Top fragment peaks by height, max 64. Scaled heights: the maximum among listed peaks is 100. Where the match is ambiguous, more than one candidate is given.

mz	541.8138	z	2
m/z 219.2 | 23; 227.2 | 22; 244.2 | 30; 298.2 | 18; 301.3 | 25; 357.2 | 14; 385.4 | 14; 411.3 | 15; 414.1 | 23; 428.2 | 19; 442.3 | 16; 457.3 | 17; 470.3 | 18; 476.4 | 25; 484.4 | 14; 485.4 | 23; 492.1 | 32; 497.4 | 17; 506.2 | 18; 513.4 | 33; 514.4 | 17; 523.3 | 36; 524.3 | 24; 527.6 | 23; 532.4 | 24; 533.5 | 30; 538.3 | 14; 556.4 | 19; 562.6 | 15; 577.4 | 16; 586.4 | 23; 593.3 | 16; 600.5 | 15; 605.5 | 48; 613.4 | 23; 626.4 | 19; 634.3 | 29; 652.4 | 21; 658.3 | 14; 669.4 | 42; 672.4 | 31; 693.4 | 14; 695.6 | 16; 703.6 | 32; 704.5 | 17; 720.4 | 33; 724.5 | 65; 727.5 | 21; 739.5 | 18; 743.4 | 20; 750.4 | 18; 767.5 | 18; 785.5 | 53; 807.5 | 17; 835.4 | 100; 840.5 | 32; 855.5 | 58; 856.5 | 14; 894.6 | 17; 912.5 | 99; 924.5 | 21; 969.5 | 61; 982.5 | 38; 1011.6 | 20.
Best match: LGGE(cam)LVNVPK - tentative or (cam)-LGGELVNVPK - speculative
The site of the modification is ambiguous.
Neutral mass: 1081.613 Da
Identified fragments, assuming the first:
912.5 → y8
969.5 → y9
855.5 → y7
669.4 → y6
244.2 → y2
485.4 → y9^2
414.1 → b4
227.2 → y2-NH3
652.4 → y6-NH3
556.4 → y5
626.4 → b6
457.3 → y4
856.5 → y7 isotope

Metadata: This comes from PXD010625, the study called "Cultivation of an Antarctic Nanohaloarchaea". Recorded for this sample: run type: fraction series; organism: Candidatus Nanohaloarchaeum antarcticus with Halorubrum lacusprofundi (enrichment co-culture); material: cells (whole cell protein extract); extract: SDS-PAGE gel slice, in-gel trypsin digest; fraction: gel slice 95-175 kDa. Peptides were generated by digestion with trypsin. Source instrument: Orbitrap Fusion Lumos. The fragment scans are low resolution (about ±0.5 m/z).